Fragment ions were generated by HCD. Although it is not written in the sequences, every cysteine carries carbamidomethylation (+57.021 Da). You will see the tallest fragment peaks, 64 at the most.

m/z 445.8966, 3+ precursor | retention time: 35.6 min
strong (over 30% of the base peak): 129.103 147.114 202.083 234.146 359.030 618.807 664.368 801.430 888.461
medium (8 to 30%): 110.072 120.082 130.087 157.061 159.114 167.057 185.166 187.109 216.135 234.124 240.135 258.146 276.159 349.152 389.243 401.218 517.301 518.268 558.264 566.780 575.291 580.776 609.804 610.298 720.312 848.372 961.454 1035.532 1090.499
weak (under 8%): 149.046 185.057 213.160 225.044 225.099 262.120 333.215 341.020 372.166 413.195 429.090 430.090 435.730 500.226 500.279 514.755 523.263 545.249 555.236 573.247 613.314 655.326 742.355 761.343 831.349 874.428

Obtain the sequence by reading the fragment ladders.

The 3+ precursor at m/z 445.8966 corresponds to a neutral mass of 1334.668 Da.

y ladder as read from the C-terminus, with water plus a proton (19.018) as the base:
y1 147.114: +128.096 = K
y2 276.159: +129.045 = E
y3 389.243: +113.084 = L/I
y4 517.301: +128.058 = Q
y5 664.368: +147.067 = F
y6 801.430: +137.062 = H
y7 888.461: +87.031 = S
y8 1035.532: +147.071 = F
Gap between the last y ion and the whole peptide (MH+): 300.14 = an unread stretch

From these steps alone: [gap 300.14]FSHFQLEK. I and L are not distinguished.

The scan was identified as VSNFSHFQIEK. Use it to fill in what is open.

Gap 300.14 -> VSN (300.143)
Total: 1334.662 Da calculated, 1334.668 Da from the precursor.

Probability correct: 99%
Assignments: {"618.81": "y(10)++", "202.08": "internal SN", "888.46": "y(7)+", "664.37": "y(5)+", "147.11": "y(1)+", "801.43": "y(6)+", "129.10": "y(1)-H2O+", "575.29": "y(9)++", "159.11": "a(2)+", "258.15": "y(2)-H2O+", "518.27": "y(8)++", "120.08": "immonium F", "610.30": "y(10)-NH3++", "401.22": "y(6)++", "276.16": "y(2)+", "130.09": "y(1)-NH3+", "187.11": "b(2)+", "234.12": "internal NF-CO", "1035.53": "y(8)+", "389.24": "y(3)+", "110.07": "immonium H", "517.30": "y(4)+", "566.78": "y(9)-NH3++", "609.80": "y(10)-H2O++", "349.15": "internal SNF", "225.10": "internal SH", "262.12": "internal NF", "372.17": "internal FSH", "500.23": "internal SHFQ", "413.20": "internal HFQ", "435.73": "y(7)-H2O++", "500.28": "y(4)-NH3+"}